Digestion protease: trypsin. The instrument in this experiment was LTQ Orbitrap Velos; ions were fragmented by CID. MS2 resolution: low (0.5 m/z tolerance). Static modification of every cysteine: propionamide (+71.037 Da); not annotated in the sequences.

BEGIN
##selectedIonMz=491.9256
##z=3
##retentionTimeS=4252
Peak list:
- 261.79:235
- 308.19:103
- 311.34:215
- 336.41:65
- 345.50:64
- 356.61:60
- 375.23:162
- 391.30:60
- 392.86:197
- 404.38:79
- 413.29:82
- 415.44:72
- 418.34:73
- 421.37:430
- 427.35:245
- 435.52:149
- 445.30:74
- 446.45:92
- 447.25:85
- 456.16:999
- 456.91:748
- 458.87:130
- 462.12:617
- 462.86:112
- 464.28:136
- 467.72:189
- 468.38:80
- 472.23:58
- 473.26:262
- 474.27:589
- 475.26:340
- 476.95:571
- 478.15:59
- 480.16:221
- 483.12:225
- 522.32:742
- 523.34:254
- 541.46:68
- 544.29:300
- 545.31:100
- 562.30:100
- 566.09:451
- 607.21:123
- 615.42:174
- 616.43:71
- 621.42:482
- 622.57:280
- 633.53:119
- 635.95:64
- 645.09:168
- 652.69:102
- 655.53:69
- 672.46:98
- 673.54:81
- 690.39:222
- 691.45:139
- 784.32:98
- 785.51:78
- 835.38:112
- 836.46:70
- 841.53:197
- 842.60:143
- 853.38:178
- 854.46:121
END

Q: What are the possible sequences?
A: ETIFAAGYVFLDK 99%

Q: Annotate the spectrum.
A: y4²⁺ 261.79 | b6-H2O²⁺ 308.19 | y5²⁺ 311.34 | y3 375.23 | y6²⁺ 392.86 | b8-H2O²⁺ 418.34 | y7²⁺ 421.37 | b8²⁺ 427.35 | y8²⁺ 456.91 | b9-H2O²⁺ 467.72 | b4-H2O 473.26 | b9²⁺ 476.95 | y4 522.32 | y4 13C 523.34 | b10-H2O²⁺ 541.46 | b5-H2O 544.29 | b5-H2O 13C 545.31 | b5 562.30 | y10²⁺ 566.09 | y5 621.42 | b12-H2O²⁺ 655.53 | b7 690.39 | b8-H2O 835.38 | b8-H2O 13C 836.46 | y7 841.53 | b8 853.38 | b8 13C 854.46

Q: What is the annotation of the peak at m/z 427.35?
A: It is b8²⁺ at m/z 427.35: the first 8 residues (ETIFAAGY), charge 2+.

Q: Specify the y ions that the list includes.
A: y3, y4, y5, y6, y7, y8 and y10.